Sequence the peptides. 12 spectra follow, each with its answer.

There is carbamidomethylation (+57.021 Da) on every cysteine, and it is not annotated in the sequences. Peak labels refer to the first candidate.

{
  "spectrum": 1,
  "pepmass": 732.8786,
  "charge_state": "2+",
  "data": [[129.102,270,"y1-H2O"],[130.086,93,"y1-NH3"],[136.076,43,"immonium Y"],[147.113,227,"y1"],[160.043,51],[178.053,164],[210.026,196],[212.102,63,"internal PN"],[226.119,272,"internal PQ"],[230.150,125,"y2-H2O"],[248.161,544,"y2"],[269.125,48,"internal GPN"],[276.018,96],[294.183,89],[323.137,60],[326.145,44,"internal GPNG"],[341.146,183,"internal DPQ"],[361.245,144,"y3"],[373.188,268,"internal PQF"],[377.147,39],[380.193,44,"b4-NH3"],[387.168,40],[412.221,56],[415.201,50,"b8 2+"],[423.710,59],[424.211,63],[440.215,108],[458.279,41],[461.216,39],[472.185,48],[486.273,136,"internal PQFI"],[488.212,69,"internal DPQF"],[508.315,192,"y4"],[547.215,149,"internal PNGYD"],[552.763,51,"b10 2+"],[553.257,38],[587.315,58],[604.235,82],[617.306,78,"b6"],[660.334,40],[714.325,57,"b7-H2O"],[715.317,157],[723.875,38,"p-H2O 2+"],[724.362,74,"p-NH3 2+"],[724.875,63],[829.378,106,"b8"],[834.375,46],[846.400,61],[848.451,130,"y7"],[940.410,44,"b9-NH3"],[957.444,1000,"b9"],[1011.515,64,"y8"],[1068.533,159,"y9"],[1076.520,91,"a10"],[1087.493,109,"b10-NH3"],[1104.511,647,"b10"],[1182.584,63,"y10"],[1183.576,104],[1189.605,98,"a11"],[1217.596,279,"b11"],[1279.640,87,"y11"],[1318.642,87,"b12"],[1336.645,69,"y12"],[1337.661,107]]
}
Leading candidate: KGPNGYDPQFITK
How sure: confident
Mass error: +1.2 ppm
Measured neutral mass: 1463.743 Da

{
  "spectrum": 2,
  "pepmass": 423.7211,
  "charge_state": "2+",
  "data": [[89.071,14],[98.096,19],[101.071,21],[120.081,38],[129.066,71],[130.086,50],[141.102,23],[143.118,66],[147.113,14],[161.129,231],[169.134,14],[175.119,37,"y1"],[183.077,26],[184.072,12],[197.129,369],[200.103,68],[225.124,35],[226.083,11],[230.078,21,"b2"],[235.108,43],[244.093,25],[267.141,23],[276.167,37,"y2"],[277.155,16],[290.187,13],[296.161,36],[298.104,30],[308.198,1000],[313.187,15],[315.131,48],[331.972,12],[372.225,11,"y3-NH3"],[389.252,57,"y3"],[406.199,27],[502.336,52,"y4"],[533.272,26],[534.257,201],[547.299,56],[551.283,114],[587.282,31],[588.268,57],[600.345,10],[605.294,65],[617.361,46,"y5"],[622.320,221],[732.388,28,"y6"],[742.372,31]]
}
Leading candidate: NDDLLTR
How sure: fairly confident
Mass error: +4.0 ppm
Measured neutral mass: 845.428 Da

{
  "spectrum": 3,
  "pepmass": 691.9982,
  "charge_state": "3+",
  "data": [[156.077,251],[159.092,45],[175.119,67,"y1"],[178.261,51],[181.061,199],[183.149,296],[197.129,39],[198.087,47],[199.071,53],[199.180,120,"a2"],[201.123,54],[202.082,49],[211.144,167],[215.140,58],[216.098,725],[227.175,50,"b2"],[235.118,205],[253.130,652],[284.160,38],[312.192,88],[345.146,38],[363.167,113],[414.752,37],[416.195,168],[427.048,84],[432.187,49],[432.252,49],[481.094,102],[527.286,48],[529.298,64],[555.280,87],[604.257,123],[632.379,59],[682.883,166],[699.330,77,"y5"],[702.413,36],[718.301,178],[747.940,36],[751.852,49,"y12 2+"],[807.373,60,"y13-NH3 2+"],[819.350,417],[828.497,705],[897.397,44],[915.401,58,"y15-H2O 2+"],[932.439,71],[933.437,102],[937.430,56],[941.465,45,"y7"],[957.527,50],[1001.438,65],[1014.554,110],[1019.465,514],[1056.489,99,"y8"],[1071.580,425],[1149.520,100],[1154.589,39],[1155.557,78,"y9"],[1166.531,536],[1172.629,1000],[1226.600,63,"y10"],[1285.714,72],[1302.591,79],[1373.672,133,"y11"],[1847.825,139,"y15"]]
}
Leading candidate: LLGCQEFAVDLEHHSYR
How sure: fairly confident
Mass error: -0.5 ppm
Measured neutral mass: 2072.973 Da

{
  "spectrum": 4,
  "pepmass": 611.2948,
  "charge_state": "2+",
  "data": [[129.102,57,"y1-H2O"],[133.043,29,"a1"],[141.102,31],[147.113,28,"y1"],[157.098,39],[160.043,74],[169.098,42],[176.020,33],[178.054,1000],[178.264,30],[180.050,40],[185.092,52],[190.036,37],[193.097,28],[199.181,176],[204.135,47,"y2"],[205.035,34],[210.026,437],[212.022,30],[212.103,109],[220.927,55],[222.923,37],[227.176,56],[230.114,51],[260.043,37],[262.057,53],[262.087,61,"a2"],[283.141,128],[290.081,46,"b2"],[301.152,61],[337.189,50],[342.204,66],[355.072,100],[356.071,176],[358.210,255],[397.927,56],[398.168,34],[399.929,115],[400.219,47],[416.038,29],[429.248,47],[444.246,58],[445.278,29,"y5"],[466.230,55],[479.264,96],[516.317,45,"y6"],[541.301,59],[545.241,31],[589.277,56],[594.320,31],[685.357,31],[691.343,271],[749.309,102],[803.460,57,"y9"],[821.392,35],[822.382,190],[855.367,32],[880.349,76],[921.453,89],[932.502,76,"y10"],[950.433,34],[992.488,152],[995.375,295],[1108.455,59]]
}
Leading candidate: CEESSLAGALGK
How sure: fairly confident
Mass error: +3.6 ppm
Measured neutral mass: 1220.575 Da

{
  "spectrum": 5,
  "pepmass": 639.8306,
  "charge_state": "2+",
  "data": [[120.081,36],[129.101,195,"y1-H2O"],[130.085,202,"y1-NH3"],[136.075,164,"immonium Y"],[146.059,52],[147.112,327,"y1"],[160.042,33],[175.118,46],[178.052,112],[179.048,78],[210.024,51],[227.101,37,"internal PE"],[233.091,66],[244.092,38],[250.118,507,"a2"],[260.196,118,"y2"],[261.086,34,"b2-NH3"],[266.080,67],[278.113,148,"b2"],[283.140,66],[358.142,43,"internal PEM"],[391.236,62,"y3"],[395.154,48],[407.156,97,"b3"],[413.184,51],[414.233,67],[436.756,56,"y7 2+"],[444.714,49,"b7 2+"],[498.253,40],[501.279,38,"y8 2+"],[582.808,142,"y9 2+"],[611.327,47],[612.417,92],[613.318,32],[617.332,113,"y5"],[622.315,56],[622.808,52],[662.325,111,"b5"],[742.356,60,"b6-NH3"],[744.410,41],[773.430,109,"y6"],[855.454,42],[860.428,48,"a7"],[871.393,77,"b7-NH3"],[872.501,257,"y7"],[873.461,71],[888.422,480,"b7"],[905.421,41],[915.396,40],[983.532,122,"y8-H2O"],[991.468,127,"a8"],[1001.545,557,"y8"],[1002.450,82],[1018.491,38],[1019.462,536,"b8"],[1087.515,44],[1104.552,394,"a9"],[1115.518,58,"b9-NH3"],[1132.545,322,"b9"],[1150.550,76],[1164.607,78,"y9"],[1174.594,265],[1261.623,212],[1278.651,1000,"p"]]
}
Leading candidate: NYEVRPEMLK
How sure: confident
Mass error: +2.2 ppm
Measured neutral mass: 1277.647 Da

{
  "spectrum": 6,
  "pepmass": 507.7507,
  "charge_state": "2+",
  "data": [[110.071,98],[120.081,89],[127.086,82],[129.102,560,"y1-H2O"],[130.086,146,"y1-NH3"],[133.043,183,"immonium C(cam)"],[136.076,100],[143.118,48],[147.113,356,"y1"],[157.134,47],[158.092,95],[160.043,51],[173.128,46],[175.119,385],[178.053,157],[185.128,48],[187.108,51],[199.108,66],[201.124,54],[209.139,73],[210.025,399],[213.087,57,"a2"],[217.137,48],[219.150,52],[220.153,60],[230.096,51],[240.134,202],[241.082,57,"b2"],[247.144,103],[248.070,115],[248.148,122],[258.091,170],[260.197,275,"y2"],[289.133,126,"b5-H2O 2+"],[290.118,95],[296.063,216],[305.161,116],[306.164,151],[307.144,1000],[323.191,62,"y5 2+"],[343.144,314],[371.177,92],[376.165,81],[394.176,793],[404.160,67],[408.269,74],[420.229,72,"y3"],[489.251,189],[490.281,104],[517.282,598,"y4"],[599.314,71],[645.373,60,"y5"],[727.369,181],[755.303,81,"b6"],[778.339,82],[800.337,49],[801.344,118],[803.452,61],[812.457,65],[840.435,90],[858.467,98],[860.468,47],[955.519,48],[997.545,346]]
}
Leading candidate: [Gln->pyro-Glu]-QEEKPCIK
How sure: confident
Mass error: +1.6 ppm
Measured neutral mass: 1013.487 Da

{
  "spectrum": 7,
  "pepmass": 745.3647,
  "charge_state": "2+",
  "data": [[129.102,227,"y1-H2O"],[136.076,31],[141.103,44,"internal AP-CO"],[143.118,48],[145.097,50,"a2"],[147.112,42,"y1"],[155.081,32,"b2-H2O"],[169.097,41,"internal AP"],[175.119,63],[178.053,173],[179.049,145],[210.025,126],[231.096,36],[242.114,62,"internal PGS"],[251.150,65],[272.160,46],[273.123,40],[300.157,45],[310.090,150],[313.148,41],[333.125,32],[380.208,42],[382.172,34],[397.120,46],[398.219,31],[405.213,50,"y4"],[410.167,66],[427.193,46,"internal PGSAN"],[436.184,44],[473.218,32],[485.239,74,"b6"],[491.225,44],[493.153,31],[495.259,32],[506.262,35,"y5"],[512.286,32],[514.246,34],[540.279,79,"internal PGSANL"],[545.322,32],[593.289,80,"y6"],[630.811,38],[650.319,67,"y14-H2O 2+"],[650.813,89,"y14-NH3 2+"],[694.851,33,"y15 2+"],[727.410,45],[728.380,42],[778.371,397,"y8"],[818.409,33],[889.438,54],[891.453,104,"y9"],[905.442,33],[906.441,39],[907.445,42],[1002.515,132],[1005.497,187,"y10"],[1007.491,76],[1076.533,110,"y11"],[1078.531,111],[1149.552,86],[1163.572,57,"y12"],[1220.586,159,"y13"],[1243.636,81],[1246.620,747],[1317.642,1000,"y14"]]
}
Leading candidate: TAPGSANLGQSTNGSK
How sure: confident
Mass error: -1.3 ppm
Measured neutral mass: 1488.715 Da

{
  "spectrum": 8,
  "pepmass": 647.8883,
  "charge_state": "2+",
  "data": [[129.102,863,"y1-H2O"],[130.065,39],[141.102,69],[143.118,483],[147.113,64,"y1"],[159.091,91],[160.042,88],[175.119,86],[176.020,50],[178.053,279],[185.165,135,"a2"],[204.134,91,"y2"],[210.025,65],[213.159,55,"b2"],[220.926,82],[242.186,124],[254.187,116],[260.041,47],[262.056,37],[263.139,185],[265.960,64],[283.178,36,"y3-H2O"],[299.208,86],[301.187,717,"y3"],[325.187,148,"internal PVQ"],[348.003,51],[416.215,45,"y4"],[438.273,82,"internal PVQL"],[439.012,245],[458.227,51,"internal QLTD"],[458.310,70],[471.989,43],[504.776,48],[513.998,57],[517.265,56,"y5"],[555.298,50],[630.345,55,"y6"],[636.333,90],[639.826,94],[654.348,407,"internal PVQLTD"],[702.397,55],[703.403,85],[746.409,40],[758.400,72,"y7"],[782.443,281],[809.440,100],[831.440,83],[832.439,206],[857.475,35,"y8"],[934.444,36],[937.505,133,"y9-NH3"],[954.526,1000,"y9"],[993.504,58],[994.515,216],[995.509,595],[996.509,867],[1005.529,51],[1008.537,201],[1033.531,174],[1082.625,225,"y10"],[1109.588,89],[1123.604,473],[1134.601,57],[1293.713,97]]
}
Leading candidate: VLKPVQLTDPGK
How sure: confident
Mass error: -2.8 ppm
Measured neutral mass: 1293.762 Da

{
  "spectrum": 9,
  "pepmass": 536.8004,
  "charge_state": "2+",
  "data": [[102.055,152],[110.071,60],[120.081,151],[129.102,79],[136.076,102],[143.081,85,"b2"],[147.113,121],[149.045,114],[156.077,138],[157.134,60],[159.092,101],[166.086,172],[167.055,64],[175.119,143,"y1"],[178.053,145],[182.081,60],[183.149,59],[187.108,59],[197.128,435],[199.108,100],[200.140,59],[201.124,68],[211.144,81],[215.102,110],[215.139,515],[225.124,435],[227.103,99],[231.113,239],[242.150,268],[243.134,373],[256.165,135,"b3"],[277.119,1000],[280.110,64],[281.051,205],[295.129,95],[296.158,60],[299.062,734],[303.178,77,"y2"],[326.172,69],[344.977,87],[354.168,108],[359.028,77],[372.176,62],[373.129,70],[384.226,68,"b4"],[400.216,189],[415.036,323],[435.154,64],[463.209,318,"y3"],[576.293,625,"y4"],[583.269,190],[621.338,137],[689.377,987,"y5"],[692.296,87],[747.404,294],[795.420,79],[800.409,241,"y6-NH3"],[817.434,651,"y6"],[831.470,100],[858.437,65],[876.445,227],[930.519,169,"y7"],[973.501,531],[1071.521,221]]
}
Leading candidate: AALQLLCQR
How sure: confident
Mass error: +0.3 ppm
Measured neutral mass: 1071.586 Da

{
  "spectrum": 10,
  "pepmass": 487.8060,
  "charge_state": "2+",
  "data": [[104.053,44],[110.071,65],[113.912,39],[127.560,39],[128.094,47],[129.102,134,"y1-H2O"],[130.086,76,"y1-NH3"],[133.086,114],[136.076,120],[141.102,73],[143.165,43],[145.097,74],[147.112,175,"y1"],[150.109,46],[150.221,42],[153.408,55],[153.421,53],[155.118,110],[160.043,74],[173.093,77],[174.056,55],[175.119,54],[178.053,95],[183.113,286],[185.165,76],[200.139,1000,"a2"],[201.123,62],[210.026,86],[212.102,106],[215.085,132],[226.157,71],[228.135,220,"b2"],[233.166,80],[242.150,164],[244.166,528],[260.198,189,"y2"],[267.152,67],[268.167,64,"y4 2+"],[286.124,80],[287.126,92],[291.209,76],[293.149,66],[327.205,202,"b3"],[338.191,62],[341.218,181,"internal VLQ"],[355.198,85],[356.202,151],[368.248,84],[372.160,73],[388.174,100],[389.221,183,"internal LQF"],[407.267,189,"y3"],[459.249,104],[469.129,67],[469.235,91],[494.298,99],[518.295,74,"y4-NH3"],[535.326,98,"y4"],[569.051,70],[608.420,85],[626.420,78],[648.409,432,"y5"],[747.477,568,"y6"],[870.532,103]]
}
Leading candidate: NLVLQFLK
How sure: confident
Mass error: +1.4 ppm
Measured neutral mass: 973.597 Da

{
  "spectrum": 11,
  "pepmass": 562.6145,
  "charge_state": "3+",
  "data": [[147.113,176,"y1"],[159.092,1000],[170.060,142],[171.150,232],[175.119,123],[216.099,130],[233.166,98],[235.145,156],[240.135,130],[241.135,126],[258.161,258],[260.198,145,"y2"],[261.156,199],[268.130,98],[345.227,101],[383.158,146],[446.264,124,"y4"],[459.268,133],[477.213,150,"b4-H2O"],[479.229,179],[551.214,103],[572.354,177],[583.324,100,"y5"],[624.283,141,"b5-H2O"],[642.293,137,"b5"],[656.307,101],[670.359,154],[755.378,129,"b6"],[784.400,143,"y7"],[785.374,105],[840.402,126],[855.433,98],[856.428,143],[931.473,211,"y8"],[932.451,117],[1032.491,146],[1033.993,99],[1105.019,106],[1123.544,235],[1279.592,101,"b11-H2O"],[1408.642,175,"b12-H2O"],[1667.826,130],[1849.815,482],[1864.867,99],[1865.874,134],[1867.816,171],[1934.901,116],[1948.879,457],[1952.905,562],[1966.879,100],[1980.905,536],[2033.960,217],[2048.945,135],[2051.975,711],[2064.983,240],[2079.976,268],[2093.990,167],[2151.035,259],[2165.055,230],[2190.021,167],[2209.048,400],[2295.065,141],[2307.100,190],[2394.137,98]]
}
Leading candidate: EDLHFLFSNHGEIK
How sure: fairly confident
Mass error: +0.4 ppm
Measured neutral mass: 1684.822 Da

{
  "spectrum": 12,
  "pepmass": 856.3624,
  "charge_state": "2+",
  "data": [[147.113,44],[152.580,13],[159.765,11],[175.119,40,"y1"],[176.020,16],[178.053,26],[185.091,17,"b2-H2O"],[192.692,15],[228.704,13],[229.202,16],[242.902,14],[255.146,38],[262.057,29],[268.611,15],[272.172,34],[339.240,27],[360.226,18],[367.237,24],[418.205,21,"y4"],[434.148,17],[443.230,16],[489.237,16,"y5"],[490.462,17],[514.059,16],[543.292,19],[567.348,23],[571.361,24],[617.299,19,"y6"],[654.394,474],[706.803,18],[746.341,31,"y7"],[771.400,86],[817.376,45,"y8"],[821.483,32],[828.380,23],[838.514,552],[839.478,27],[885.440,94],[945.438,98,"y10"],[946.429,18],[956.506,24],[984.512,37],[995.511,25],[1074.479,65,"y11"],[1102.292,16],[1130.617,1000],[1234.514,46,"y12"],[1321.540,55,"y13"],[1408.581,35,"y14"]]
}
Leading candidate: TTTSSCEGAAEQAAGDR
How sure: fairly confident
Mass error: -0.7 ppm
Measured neutral mass: 1710.710 Da

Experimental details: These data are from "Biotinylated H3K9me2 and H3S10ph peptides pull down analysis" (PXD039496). Taxonomy: Mus musculus. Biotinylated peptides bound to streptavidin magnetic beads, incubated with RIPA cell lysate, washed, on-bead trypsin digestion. The digestion used trypsin. The measurements were made on Orbitrap Fusion Lumos. The peak lists were processed by MaxQuant, which moves fragments of known charge to their 1+ m/z.